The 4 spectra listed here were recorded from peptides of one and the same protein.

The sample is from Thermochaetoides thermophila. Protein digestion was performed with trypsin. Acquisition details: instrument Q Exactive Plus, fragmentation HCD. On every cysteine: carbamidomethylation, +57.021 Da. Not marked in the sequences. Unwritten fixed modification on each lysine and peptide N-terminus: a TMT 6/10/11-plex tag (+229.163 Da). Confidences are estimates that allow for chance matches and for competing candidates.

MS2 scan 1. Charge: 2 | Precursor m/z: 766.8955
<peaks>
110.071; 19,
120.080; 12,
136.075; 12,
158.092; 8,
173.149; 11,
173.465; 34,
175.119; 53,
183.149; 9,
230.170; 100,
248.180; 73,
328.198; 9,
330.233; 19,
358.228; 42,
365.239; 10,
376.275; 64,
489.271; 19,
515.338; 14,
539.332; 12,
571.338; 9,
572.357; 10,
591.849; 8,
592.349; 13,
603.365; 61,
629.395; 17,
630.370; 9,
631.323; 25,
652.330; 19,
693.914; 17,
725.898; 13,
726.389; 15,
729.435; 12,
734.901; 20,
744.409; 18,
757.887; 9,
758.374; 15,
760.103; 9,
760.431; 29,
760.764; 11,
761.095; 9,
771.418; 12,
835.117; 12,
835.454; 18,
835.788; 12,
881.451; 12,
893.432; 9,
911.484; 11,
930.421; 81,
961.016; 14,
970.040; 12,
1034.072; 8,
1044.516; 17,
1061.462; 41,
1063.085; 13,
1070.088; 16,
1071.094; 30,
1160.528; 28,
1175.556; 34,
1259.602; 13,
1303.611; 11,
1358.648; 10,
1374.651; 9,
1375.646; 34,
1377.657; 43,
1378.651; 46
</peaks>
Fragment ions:
| m/z | ion |
|---|---|
| 230.170 | tag ion |
| 930.421 | b5 |
| 603.365 | y5 |
| 175.119 | y1 |
| 358.228 | b1 |
| 1061.462 | b6 |
| 1175.556 | y9 |
| 1160.528 | b7 |
| 330.233 | a1 |
| 652.330 | b3 |
| 489.271 | b2 |
| 1044.516 | y8 |
| 758.374 | precursor-NH3^2 |
| 1259.602 | b8 |
| 136.075 | immonium Y |
| 881.451 | y7 |
| 757.887 | precursor-H2O^2 |
| 158.092 | y1-NH3 |
Match: QMYYDMVVVR
P(correct): 99%

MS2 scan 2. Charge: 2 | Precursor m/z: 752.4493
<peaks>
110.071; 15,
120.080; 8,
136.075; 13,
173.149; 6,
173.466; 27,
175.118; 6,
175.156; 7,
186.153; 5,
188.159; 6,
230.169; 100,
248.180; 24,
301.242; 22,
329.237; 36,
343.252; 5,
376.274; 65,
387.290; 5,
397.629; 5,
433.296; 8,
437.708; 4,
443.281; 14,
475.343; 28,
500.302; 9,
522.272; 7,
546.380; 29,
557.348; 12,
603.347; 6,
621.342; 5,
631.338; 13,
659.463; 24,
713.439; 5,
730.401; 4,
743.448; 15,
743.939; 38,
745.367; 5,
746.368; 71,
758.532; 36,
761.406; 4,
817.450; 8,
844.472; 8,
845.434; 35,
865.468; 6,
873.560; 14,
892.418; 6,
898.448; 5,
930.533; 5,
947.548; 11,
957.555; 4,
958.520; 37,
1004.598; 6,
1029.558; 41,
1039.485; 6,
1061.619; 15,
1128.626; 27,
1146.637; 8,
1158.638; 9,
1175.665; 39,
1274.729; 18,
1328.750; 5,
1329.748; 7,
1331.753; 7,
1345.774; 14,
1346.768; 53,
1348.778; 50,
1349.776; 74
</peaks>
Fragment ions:
| m/z | ion |
|---|---|
| 230.169 | tag ion |
| 746.368 | b5 |
| 376.274 | y1 |
| 1029.558 | b8 |
| 1175.665 | y9 |
| 743.939 | precursor-NH3^2 |
| 958.520 | b7 |
| 758.532 | y5 |
| 329.237 | b1 |
| 845.434 | b6 |
| 546.380 | y3 |
| 475.343 | y2 |
| 1128.626 | b9 |
| 659.463 | y4 |
| 301.242 | a1 |
| 1061.619 | y8 |
| 743.448 | precursor-H2O^2 |
| 443.281 | b2 |
| 873.560 | y6 |
| 631.338 | b4 |
| 500.302 | b3 |
| 1158.638 | y9-NH3 |
| 1004.598 | y7 |
| 603.347 | a4 |
Match: VNGMDVLAVK
P(correct): 99%

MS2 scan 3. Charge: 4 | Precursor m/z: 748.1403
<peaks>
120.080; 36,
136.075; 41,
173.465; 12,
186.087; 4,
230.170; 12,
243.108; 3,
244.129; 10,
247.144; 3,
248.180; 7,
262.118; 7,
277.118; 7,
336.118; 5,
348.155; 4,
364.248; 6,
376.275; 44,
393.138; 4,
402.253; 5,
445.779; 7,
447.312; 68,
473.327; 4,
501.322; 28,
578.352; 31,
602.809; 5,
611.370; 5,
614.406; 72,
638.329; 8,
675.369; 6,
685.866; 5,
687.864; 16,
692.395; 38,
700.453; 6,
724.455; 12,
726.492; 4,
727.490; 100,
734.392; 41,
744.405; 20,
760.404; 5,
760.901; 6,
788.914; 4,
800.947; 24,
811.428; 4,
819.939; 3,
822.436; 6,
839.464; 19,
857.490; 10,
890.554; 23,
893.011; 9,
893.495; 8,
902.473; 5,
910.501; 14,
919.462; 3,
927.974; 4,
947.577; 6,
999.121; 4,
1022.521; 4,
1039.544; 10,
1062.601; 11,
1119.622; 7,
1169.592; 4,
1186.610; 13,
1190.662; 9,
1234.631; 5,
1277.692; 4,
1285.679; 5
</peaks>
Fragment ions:
| m/z | ion |
|---|---|
| 727.490 | b5 |
| 614.406 | b4 |
| 447.312 | y2 |
| 376.275 | y1 |
| 136.075 | immonium Y |
| 692.395 | y4 |
| 120.080 | immonium F |
| 578.352 | y3 |
| 501.322 | b3 |
| 890.554 | b6 |
| 839.464 | y5 |
| 910.501 | y6 |
| 1186.610 | y8 |
| 230.170 | tag ion |
| 1062.601 | b8 |
| 1039.544 | y7 |
| 1190.662 | b10 |
| 262.118 | internal FN |
| 1119.622 | b9 |
| 277.118 | internal FE |
| 675.369 | y4-NH3 |
| 947.577 | b7 |
| 822.436 | y5-NH3 |
| 336.118 | internal YGD |
| 402.253 | b2 |
| 1285.679 | y9 |
| 393.138 | internal YGDG |
| 473.327 | a3 |
| 1022.521 | y7-NH3 |
| 186.087 | internal QG |
| 348.155 | internal FEA |
| 1277.692 | b11 |
| 1169.592 | y8-NH3 |
| 243.108 | internal NQ |
| 247.144 | internal VF |
Match: ATVILYGDGASNQGQVFEAFNMAK
P(correct): 99%

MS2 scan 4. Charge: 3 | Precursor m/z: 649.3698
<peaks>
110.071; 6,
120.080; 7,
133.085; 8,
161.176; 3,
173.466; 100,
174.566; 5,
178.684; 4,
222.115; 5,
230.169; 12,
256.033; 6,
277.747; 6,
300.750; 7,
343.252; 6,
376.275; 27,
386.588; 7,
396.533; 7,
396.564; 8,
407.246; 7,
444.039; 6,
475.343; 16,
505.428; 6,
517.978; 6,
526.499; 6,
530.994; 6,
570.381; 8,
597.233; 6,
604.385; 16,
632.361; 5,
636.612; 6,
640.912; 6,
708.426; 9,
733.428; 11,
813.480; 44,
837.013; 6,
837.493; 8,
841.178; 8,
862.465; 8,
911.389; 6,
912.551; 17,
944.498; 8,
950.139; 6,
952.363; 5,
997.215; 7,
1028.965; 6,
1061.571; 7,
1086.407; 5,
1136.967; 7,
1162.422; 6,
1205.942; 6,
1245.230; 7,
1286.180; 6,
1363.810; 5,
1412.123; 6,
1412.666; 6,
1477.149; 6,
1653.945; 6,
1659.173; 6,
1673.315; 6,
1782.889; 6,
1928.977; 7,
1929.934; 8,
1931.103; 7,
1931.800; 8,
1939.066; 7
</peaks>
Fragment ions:
| m/z | ion |
|---|---|
| 813.480 | b5 |
| 376.275 | y1 |
| 912.551 | b6 |
| 475.343 | y2 |
| 604.385 | y3 |
| 230.169 | tag ion |
| 733.428 | y4 |
| 862.465 | y5 |
| 570.381 | b3 |
| 343.252 | b1 |
Match: IINWGVATEEEVK
P(correct): 99%

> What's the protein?
Pyruvate dehydrogenase E1 component subunit alpha, mitochondrial (CTHT_0069820, G0SHF3, Chaetomium thermophilum).

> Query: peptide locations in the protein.
QMYYDMVVVR (82-91), ATVILYGDGASNQGQVFEAFNMAK (208-231), VNGMDVLAVK (273-282), IINWGVATEEEVK (343-355).

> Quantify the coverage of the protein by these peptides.
Coverage 14% (57/411 residues).